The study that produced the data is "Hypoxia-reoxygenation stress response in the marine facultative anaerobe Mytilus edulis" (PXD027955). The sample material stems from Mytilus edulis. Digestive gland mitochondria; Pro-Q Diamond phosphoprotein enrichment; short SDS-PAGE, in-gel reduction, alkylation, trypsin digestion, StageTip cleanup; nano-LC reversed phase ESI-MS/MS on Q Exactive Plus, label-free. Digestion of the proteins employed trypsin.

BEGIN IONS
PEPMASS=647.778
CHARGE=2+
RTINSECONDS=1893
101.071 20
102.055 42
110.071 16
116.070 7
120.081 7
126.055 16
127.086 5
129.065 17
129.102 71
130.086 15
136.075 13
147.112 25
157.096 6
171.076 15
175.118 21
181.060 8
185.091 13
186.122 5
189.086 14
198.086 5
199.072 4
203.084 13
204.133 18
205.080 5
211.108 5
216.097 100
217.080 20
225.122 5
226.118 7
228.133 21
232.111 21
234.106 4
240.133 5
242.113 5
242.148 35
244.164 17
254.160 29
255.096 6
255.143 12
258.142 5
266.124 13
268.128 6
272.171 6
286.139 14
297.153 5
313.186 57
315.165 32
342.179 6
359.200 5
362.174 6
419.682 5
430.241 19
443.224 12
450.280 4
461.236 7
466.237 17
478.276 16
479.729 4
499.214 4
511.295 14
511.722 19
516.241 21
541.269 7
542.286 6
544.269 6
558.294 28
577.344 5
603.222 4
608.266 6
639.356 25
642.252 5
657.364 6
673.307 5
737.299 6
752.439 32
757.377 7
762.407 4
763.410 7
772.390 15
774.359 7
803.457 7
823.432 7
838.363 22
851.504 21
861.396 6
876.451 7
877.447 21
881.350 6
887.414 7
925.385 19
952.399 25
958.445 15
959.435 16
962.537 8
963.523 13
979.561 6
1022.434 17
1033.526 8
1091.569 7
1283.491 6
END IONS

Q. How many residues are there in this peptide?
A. Peptide length = 12 residues.

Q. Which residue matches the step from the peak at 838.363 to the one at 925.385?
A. The gap is 87.022, which matches serine (S), residue mass 87.032.

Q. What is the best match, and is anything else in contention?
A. (+42.01)-TEPSTEM(+15.99)AGEGK
Reliability: 99%

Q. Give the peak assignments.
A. [(129.102, "y1-18"), (102.055, "imm(E)"), (315.165, "y3-18"), (147.112, "y1"), (838.363, "y8"), (925.385, "y9"), (511.722, "y10^2"), (204.133, "y2"), (1022.434, "y10"), (130.086, "y1-17"), (958.445, "y10-64"), (443.224, "y5-18"), (116.070, "a1"), (461.236, "y5"), (774.359, "y8-64"), (544.269, "y6-64"), (608.266, "y6"), (737.299, "y7"), (255.096, "b2-18"), (419.682, "y8^2"), (186.122, "y2-18"), (673.307, "y7-64")]
Likely interfering peptide: TNVQVIGAHVQK [z=2] - b2 216.097, y4 511.295, b5 542.286, y6 639.356, y7 752.439, y8 851.504, y9 979.561